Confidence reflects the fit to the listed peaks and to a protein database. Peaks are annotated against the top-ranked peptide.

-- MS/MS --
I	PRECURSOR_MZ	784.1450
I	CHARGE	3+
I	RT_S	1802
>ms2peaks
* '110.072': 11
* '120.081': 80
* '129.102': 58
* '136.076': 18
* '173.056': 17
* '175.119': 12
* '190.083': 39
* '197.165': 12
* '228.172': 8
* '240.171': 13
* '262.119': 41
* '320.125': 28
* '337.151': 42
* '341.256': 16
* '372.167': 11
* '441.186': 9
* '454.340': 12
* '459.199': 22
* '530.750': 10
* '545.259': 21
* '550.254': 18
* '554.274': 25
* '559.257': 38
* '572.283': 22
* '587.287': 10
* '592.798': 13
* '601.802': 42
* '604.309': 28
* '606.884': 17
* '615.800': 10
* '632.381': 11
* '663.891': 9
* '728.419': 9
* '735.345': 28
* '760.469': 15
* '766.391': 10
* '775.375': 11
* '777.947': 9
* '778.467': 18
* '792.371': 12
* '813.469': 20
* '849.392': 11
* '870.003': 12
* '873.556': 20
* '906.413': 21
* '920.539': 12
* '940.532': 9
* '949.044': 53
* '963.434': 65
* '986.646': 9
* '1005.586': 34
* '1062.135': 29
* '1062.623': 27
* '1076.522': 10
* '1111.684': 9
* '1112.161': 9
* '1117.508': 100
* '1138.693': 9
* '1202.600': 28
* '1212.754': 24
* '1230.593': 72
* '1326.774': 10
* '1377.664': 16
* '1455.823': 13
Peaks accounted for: y(1) = 175.119, y(5) = 632.381, y(6) = 760.469, y(7) = 873.556, y(8) = 986.646, y(10) = 1212.754, y(11) = 1326.774, y(11)++ = 663.891, y(12) = 1455.823, y(12)++ = 728.419, y(13)++ = 777.947, y(14)++ = 813.469, y(15)++ = 870.003, y(16)++ = 920.539, y(17)++ = 949.044, y(18)++ = 1005.586, y(19)++ = 1062.135, b(2) = 228.172, b(3) = 341.256, b(4) = 454.340, b(11) = 1138.693, y(17)-NH3++ = 940.532, p-NH3+++ = 778.467
Best match: KVIIGTIAVENPEIIKELSKR, probability 0.99
Theoretical neutral mass: 2349.3995 Da | Precursor error: +5.8 ppm | Explained intensity: 26% | Bonds covered: 15 of 20 | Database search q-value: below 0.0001 | Taxon: Methanococcus maripaludis | Observed mass: 2349.413 Da

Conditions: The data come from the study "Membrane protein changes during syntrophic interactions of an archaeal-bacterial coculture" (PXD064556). Species listed for the study: Nitratidesulfovibrio vulgaris str. Hildenborough and Methanococcus maripaludis S2. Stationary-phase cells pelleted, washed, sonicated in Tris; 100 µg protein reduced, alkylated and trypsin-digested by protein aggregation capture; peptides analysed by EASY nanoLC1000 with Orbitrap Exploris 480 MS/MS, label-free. Enzyme used for proteolysis: trypsin. Which instrument and fragmentation? Orbitrap Exploris 480 and HCD.